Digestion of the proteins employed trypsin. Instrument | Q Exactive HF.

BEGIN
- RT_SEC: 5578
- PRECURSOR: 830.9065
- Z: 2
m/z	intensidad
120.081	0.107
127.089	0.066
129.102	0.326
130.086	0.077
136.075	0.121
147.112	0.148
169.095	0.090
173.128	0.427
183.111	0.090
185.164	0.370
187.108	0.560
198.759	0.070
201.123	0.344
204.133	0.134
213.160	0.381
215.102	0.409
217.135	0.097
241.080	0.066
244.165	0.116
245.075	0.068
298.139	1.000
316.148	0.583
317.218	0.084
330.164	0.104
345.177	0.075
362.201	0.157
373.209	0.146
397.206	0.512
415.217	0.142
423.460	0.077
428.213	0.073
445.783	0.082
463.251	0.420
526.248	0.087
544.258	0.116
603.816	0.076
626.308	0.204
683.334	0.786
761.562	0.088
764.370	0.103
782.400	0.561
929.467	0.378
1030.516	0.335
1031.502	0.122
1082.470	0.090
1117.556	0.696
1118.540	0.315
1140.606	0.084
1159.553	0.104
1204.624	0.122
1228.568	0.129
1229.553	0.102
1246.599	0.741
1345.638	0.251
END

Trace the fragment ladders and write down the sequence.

Precursor m/z 830.9065, charge 2+, neutral mass 1659.798 Da.

Beginning at water plus a proton (19.018), read the y ions from the C-terminus:
y1 147.112: +128.094 = K
y3 362.201: +215.089 = perhaps N + T, or Q + S (order unknown)
y4 463.251: +101.050 = T
y5 626.308: +163.057 = Y
y6 683.334: +57.026 = G
y7 782.400: +99.066 = V
y8 929.467: +147.067 = F
y9 1030.516: +101.049 = T
y10 1117.556: +87.040 = S
y11 1246.599: +129.043 = E
Taking the last y ion from MH+ leaves 414.21 = a gap, left open

b ladder, read from the N-terminal end, beginning with a proton (1.007):
b2 215.102: +214.095 = perhaps D + V (order unknown)
b3 316.148: +101.046 = T
b4 415.217: +99.069 = V
b5 544.258: +129.041 = E

What the steps support is {214.095}TVESTFVGYT{215.089}K; they leave the rest open.

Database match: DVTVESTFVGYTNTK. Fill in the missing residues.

214.095 Da is DV, whose residues add up to 214.095.
215.089 Da is NT, whose residues add up to 215.091.
The peptide's calculated mass is 1659.799 Da.

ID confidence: near certain, 99%
Explained peaks: imm(F) 120.08, y1-H2O 129.10, y1-NH3 130.09, imm(Y) 136.08, y1 147.11, int. VT-CO 173.13, int. VT-H2O 183.11, a2 187.11, int. VT 201.12, b2 215.10, b3-H2O 298.14, b3 316.15, int. TVE 330.16, y3-NH3 345.18, y3 362.20, b4-H2O 397.21, b4 415.22, y4 463.25, b5-H2O 526.25, b5 544.26, y5 626.31, y6 683.33, y7 782.40, y8 929.47, y9 1030.52, y10 1117.56, y11-H2O 1228.57, y11-NH3 1229.55, y11 1246.60